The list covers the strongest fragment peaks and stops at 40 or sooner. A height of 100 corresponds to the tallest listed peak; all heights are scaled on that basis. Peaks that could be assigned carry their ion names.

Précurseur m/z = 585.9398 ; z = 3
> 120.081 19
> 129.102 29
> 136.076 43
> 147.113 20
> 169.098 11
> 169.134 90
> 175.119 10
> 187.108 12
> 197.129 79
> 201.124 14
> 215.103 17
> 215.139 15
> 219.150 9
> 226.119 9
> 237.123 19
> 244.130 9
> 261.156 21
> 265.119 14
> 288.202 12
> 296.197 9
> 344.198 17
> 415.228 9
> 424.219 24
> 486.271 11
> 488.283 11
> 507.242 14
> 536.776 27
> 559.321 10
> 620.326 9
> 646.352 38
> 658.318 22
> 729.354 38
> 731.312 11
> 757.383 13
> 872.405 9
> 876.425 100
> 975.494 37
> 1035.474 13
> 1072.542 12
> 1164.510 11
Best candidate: no peptide assigned
Precursor neutral mass: 1754.798 Da

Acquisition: The sample was obtained from Dreissena rostriformis bugensis. The sample: material: digestive gland. Digested with trypsin. The instrument was Q Exactive HF-X.